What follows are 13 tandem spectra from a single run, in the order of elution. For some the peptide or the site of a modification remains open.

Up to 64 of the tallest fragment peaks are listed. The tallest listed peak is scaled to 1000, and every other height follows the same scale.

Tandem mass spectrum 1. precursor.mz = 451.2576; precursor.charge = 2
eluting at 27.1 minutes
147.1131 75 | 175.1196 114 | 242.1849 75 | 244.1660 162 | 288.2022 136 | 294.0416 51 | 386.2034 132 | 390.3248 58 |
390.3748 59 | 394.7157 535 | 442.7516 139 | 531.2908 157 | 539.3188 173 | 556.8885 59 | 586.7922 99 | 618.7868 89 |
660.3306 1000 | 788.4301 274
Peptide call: IKENELR (firm)
What each peak is:
175.12 → y1
242.18 → b2
288.20 → y2
386.20 → y6-NH3^2
394.72 → y6^2
442.75 → p-NH3^2
531.29 → y4
660.33 → y5
788.43 → y6

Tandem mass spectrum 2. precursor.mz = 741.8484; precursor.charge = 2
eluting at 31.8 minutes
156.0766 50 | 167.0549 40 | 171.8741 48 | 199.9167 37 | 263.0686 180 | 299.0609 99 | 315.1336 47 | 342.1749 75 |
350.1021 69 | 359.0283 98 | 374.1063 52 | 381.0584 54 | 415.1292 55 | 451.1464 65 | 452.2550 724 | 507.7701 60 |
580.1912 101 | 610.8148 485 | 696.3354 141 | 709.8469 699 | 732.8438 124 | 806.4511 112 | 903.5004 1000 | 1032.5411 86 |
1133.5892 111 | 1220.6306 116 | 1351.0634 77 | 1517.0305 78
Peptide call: unidentified

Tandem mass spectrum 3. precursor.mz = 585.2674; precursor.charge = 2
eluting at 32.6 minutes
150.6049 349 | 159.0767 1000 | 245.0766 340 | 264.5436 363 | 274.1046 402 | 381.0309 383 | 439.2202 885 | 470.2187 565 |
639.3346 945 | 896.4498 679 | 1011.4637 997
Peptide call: SADEQSIYEK (good)
What each peak is:
159.08 → b2
245.08 → DE internal
274.10 → b3
439.22 → y3
639.33 → y5
1011.46 → y8

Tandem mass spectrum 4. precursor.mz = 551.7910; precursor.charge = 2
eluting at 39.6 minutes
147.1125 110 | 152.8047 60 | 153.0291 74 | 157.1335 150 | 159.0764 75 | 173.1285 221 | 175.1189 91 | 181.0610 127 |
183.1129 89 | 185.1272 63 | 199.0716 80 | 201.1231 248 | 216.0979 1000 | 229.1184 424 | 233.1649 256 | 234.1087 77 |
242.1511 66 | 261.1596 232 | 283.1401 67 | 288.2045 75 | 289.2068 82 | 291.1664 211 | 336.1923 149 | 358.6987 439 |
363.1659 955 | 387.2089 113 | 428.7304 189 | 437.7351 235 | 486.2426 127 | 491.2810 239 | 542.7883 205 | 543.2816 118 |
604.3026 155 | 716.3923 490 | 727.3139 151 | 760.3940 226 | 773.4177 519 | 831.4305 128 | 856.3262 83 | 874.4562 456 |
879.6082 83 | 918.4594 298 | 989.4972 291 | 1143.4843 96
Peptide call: LDTGPQSLSGK (firm)
What each peak is:
147.11 → y1
159.08 → TG internal
201.12 → a2
216.10 → QS internal
229.12 → b2
283.14 → GPQ internal
291.17 → y3
358.70 → y7^2
387.21 → y8^2
428.73 → y9-H2O^2
437.74 → y9^2
486.24 → y10-H2O^2
491.28 → y5
542.79 → p-H2O^2
543.28 → p-NH3^2
716.39 → y7
773.42 → y8
874.46 → y9
989.50 → y10

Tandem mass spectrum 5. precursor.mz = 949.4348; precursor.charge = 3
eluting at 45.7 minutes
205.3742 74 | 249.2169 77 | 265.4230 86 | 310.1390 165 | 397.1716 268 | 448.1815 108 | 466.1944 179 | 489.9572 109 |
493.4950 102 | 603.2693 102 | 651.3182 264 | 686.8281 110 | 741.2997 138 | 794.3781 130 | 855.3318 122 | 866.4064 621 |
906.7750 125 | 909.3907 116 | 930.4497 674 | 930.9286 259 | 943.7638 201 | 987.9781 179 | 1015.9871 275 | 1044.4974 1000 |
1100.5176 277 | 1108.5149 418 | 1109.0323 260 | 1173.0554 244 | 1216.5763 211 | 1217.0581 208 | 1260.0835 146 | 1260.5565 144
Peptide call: EPTSSEQGGLEGSGSAAGEGKPALSEEER (good)
What each peak is:
310.14 → b3-H2O
397.17 → b4-H2O
651.32 → y12^2
686.83 → y13^2
741.30 → b7-H2O
794.38 → y16^2
855.33 → b9-H2O
866.41 → y18^2
930.45 → y8
930.93 → y19^2
943.76 → p-NH3^3
1015.99 → y21^2
1044.50 → y22^2
1108.51 → y23^2
1173.06 → y24^2
1216.58 → y25^2
1260.08 → y26^2

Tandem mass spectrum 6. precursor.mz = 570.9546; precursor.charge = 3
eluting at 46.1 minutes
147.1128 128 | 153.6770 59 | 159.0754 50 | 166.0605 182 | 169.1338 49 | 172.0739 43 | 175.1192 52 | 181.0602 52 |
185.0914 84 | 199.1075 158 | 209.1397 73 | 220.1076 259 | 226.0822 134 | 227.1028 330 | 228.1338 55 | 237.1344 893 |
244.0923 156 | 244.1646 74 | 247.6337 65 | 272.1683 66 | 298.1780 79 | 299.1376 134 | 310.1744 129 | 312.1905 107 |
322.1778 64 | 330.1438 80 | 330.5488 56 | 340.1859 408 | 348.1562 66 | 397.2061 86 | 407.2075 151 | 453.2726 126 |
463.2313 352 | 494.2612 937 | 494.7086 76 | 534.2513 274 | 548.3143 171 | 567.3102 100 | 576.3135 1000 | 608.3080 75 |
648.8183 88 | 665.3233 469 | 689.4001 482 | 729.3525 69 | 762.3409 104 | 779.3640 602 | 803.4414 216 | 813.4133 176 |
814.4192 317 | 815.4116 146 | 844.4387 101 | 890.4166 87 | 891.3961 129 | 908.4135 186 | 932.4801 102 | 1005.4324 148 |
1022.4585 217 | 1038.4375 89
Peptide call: VHPEIINENGNPSYK (firm)
What each peak is:
147.11 → y1
185.09 → PS internal
199.11 → y3^2
209.14 → a2
226.08 → NE-H2O internal
227.10 → PE internal
228.13 → IN internal
237.13 → b2
244.09 → NE internal
247.63 → y4^2
310.17 → y2
322.18 → PEI-H2O internal
330.14 → PSY-H2O internal
340.19 → PEI internal
348.16 → PSY internal
397.21 → y3
453.27 → PEII internal
463.23 → b4
494.26 → y4
567.31 → PEIIN internal
576.31 → b5
608.31 → y5
648.82 → b12-H2O^2
665.32 → y6
689.40 → b6
729.35 → y13-NH3^2
762.34 → y7-NH3
779.36 → y7
803.44 → b7
890.42 → y8-H2O
891.40 → y8-NH3
908.41 → y8
932.48 → b8
1005.43 → y9-NH3
1022.46 → y9

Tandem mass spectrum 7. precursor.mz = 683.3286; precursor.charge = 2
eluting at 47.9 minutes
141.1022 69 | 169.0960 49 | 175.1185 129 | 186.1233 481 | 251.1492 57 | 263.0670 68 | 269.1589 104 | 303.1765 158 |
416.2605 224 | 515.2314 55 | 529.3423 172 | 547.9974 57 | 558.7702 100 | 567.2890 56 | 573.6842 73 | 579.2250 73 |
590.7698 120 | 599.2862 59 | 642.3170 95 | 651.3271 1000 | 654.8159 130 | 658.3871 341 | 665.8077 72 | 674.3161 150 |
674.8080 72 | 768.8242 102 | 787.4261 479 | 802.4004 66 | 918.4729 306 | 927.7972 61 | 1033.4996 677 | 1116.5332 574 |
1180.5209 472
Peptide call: GKM[+15.9949]DMEEIIQR (firm)
What each peak is:
169.10 → b2-NH3
175.12 → y1
186.12 → b2
263.07 → M[+15.9949]D internal
269.16 → b3-CH4SO
303.18 → y2
416.26 → y3
529.34 → y4
558.77 → y9-CH4SO^2
579.23 → b5
590.77 → y9^2
651.33 → p-CH4SO^2
654.82 → y10^2
658.39 → y5
674.32 → p-H2O^2
674.81 → p-NH3^2
787.43 → y6
918.47 → y7
1033.50 → y8
1116.53 → y9-CH4SO
1180.52 → y9

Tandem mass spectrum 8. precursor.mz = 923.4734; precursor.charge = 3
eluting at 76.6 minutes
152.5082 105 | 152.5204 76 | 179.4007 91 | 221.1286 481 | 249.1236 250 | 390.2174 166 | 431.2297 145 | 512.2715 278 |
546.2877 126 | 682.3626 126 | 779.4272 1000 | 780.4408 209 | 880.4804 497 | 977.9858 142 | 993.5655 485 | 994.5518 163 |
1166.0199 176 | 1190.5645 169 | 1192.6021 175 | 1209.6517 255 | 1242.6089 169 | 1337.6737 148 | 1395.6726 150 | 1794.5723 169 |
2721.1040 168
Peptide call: unassigned

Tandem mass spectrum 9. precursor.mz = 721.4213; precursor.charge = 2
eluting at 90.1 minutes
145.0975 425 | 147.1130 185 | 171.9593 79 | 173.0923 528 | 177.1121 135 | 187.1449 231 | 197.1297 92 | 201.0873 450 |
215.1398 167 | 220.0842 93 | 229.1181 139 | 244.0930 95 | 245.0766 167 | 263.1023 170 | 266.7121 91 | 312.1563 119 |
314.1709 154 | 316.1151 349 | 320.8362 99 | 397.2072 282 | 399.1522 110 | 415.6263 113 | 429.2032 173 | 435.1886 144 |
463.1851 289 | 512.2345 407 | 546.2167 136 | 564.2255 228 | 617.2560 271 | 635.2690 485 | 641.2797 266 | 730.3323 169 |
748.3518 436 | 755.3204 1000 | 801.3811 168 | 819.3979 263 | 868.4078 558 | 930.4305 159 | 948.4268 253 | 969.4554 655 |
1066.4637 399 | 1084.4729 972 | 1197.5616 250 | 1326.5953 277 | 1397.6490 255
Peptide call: unidentified
Several fragments fit a peptide of similar m/z: TAFDEAIAELDTLNEESYK/3 at m/z 720.34, with y1 147.11, b2 173.09, y3 397.21, b4 435.19, b6 635.27, b7 748.35, b9 948.43

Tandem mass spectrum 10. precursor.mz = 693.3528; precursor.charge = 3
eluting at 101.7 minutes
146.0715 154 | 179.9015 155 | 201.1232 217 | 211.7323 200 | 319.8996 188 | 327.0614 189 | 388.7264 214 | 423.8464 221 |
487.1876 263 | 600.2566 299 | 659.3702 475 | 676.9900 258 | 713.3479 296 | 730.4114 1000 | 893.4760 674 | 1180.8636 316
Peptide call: GAGGEDLIMLDIYAIEELR (good)
What each peak is:
487.19 → b6
600.26 → b7
659.37 → y5
713.35 → b8
730.41 → y6
893.48 → y7

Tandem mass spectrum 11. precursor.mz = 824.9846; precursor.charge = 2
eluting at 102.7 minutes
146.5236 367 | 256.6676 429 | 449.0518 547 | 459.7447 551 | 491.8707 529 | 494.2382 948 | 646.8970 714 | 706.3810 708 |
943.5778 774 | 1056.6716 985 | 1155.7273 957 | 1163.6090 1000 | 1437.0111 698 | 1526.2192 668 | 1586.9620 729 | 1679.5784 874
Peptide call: DGALHVIGSLAEILLK (good)
What each peak is:
494.24 → b5
646.90 → y12^2
706.38 → b7
943.58 → y9
1056.67 → y10
1155.73 → y11
1163.61 → b12

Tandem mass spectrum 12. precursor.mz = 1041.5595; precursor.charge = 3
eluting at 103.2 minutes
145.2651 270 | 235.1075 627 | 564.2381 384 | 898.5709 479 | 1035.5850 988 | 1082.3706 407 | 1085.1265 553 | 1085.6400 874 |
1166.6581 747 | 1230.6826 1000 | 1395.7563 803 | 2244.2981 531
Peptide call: YAVDDVQYVDEIASVLTSQKPSVLLTLR (good)
What each peak is:
235.11 → b2
898.57 → y8
1035.59 → y19^2
1085.13 → y20^2
1166.66 → y21^2
1230.68 → y22^2

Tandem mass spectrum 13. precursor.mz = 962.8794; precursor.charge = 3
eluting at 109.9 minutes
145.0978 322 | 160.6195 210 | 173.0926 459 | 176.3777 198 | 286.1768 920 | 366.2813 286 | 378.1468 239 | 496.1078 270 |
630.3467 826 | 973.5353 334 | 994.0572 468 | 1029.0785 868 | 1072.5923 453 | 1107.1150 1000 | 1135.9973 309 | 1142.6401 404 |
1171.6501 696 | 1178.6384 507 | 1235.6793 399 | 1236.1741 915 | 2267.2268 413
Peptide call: none found

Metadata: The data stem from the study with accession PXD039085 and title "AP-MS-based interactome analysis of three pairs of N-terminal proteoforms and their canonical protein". The sample was sourced from Homo sapiens. Conditions of this sample: strain: HEK293T; material: cells (anti-FLAG pull-down from lysate); treatment: bait PAIP1-FLAG canonical (full-length). Digest: trypsin. Mass spectrometer Q Exactive HF, fragmentation HCD.